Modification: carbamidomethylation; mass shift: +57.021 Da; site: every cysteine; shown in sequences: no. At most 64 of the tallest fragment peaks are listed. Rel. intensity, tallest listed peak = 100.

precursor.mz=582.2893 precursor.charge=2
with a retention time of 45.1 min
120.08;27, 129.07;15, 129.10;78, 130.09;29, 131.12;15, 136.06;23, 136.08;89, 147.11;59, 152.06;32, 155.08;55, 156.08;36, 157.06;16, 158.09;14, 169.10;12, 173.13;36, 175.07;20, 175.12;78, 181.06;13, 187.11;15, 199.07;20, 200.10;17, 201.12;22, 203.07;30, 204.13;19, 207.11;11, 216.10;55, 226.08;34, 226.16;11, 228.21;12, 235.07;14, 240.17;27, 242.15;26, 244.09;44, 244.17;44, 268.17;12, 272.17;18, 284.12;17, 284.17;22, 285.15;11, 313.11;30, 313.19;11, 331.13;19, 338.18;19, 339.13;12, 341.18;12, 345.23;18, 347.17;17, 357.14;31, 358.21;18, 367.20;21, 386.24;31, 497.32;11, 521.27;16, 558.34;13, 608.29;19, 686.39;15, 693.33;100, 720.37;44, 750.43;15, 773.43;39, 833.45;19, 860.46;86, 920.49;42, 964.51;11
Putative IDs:
* NESLAQYNPK: 0.99
Modifications: none
Chemical formula: C50H78N14O18
Calculated mass: 1162.5619 Da
Explained intensity: 36%
Cleavages seen: 7 of 9
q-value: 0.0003
Source protein: Phosphatidylinositol 3-kinase regulatory subunit alpha (PIK3R1, P27986)
Protein positions: 410-419
Precursor neutral mass: 1162.564 Da
Fragment assignments: 147.11 [y1]; 244.17 [y2]; 358.21 [y3]; 521.27 [y4]; 720.37 [y6]; 833.45 [y7]; 920.49 [y8]; 244.09 [b2]; 331.13 [b3]; 129.10 [y1-H2O]; 130.09 [y1-NH3]; 226.16 [y2-H2O]; 341.18 [y3-NH3]; 226.08 [b2-H2O]; 313.11 [b3-H2O]; 216.10 [a2]; 313.19 [int(LAQ)]; 136.08 [imm. Y]

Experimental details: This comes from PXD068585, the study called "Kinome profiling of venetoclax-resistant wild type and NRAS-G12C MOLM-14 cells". This sample is of Homo sapiens origin. Recorded for this sample: strain: MOLM-14; material: cells; genotype: NRAS G12C; extract: multiplexed kinase inhibitor bead enrichment. Protein digestion was performed with trypsin. Acquired on Q Exactive HF with HCD.